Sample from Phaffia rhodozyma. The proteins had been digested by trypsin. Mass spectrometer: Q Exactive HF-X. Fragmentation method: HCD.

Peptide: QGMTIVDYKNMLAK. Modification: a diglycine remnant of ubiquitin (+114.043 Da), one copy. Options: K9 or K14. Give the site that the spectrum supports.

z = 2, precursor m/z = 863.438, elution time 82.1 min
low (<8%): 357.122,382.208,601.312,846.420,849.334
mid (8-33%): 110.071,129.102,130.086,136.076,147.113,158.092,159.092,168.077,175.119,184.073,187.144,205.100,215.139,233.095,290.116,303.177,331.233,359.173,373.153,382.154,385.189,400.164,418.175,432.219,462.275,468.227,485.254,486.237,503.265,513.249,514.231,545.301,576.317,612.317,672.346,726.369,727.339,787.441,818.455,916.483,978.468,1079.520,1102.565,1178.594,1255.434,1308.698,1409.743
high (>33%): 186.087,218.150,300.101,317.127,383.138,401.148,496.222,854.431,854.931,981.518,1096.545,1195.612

Localized to K9: QGMTIVDYK(gg)NMLAK. A modification at K9 accounts for y1 at 147.113, y2 at 218.150 and y3 at 331.233, whereas one at K14 does not.

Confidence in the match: 99%
Peak annotations:
* 147.11 = y1
* 218.15 = y2
* 331.23 = y3
* 462.28 = y4
* 576.32 = y5
* 818.46 = y6
* 981.52 = y7
* 1096.55 = y8
* 1195.61 = y9
* 1308.70 = y10
* 1409.74 = y11
* 186.09 = b2
* 317.13 = b3
* 418.18 = b4
* 129.10 = y1-H2O
* 130.09 = y1-NH3
* 1079.52 = y8-NH3
* 1178.59 = y9-NH3
* 168.08 = b2-H2O
* 300.10 = b3-NH3
* 400.16 = b4-H2O
* 401.15 = b4-NH3
* 513.25 = b5-H2O
* 514.23 = b5-NH3
* 612.32 = b6-H2O
* 727.34 = b7-H2O
* 158.09 = a2
* 854.43 = parent-H2O++
* 854.93 = parent-NH3++
* 187.14 = internal-TI-CO
* 205.10 = internal-MT-CO
* 215.14 = internal-TI
* 233.10 = internal-MT
* 290.12 = internal-GMT
* 359.17 = internal-NML
* 601.31 = internal-K(gg)NML
* 136.08 = Imm-Y